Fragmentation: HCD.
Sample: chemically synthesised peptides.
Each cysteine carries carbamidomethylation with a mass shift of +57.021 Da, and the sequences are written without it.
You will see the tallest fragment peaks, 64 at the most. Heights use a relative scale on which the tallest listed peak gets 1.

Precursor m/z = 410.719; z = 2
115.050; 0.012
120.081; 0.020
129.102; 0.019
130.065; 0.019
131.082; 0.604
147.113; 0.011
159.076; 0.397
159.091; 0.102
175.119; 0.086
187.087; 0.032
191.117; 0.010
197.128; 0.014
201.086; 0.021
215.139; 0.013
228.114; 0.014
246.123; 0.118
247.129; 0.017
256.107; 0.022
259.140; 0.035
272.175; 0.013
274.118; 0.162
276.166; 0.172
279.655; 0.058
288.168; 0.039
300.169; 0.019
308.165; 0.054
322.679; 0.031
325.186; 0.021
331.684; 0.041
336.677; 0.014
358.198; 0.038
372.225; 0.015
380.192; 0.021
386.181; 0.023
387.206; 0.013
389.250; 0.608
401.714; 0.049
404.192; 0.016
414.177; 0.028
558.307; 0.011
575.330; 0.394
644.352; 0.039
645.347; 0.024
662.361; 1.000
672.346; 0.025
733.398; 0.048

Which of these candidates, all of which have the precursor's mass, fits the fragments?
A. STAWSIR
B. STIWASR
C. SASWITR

C, that is, SASWITR. A count of matched b and y ions gives 2 for A, 2 for B and 9 for C.

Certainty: almost certain
Peak labels: 131.082: a2; 159.076: b2; 159.091: imm. W; 175.119: y1; 197.128: int. IT-H2O; 215.139: int. IT; 246.123: int. SW-CO; 256.107: int. SW-H2O; 259.140: y2-NH3; 272.175: int. WI-CO; 274.118: int. SW; 276.166: y2; 279.655: y4-NH3 2+; 288.168: y4 2+; 300.169: int. WI; 322.679: y5-H2O 2+; 331.684: y5 2+; 358.198: y6-H2O 2+; 372.225: y3-NH3; 389.250: y3; 401.714: parent-H2O 2+; 414.177: b4-H2O; 558.307: y4-NH3; 575.330: y4; 644.352: y5-H2O; 662.361: y5; 733.398: y6